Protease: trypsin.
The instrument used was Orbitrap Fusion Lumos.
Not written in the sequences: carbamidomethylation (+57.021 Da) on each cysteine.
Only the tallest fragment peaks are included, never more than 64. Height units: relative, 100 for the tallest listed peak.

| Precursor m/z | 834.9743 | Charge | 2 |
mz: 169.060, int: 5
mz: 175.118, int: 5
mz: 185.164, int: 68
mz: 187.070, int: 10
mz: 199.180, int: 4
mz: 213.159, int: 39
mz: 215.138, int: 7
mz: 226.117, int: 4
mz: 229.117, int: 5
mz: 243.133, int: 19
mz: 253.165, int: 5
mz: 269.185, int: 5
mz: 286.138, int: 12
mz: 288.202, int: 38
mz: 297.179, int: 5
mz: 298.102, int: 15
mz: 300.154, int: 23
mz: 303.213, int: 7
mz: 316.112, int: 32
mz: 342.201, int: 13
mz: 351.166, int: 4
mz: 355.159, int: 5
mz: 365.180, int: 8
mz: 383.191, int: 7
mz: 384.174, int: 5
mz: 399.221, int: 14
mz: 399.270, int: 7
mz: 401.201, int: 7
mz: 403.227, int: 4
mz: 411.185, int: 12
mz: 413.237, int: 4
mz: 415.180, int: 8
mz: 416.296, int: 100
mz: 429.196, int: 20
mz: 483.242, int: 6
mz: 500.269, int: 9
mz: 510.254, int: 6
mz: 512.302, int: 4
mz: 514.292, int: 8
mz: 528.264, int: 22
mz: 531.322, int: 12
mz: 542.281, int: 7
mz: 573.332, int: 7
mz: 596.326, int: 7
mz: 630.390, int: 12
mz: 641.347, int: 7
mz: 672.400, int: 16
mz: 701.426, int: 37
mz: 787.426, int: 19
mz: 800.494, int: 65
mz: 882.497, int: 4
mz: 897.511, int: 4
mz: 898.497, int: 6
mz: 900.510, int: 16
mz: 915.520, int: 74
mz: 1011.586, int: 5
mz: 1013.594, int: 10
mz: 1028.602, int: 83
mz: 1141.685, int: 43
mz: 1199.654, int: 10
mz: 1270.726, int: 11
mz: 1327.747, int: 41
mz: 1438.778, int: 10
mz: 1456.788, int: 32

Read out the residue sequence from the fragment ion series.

The precursor m/z of 834.9743 at charge 2+ translates to a neutral mass of 1667.934 Da.

y fragments, read from the C-terminus, starting with one water and one proton (19.018):
y2 303.213: +284.195 = a gap consistent with K + R
y3 416.296: +113.083 = L/I
y4 531.322: +115.026 = D
y5 630.390: +99.068 = V
y6 701.426: +71.036 = A
y7 800.494: +99.068 = V
y8 915.520: +115.026 = D
y9 1028.602: +113.082 = L/I
y10 1141.685: +113.083 = L/I
y11 1270.726: +129.041 = E
y12 1327.747: +57.021 = G
y13 1456.788: +129.041 = E
From the last y ion to the whole peptide (MH+): 212.15 = a gap consistent with L/I + V

b ions, from the N-terminus, starting at a proton (1.007):
b2 213.159: +212.152 = a gap consistent with L/I + V
b3 342.201: +129.042 = E
b4 399.221: +57.020 = G
b5 528.264: +129.043 = E
b6 641.347: +113.083 = L/I

What the steps support is [212.152]EGELLDVAVDL[284.195]; they leave the rest open. L = Leu or Ile.

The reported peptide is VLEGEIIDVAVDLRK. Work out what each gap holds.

Gap 212.152 -> VL (212.152)
Gap 284.195 -> RK (284.196)
Calculated mass 1667.946 Da; observed 1667.934 Da.

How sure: 99%
Ion assignments: [(303.213, "y2+"), (416.296, "y3+"), (531.322, "y4+"), (630.390, "y5+"), (701.426, "y6+"), (800.494, "y7+"), (915.520, "y8+"), (1028.602, "y9+"), (1141.685, "y10+"), (1270.726, "y11+"), (1327.747, "y12+"), (1456.788, "y13+"), (213.159, "b2+"), (342.201, "b3+"), (399.221, "b4+"), (528.264, "b5+"), (641.347, "b6+"), (399.270, "y3-NH3+"), (514.292, "y4-NH3+"), (897.511, "y8-H2O+"), (898.497, "y8-NH3+"), (1011.586, "y9-NH3+"), (1438.778, "y13-H2O+"), (510.254, "b5-H2O+"), (185.164, "a2+"), (500.269, "a5+"), (169.060, "int(EG-H2O)"), (187.070, "int(EG)"), (215.138, "int(LE-CO)"), (229.117, "int(ID)"), (243.133, "int(LE)"), (286.138, "int(DVA)"), (298.102, "int(EGE-H2O)"), (300.154, "int(LEG)"), (316.112, "int(EGE)"), (413.237, "int(GEII)"), (429.196, "int(LEGE)")]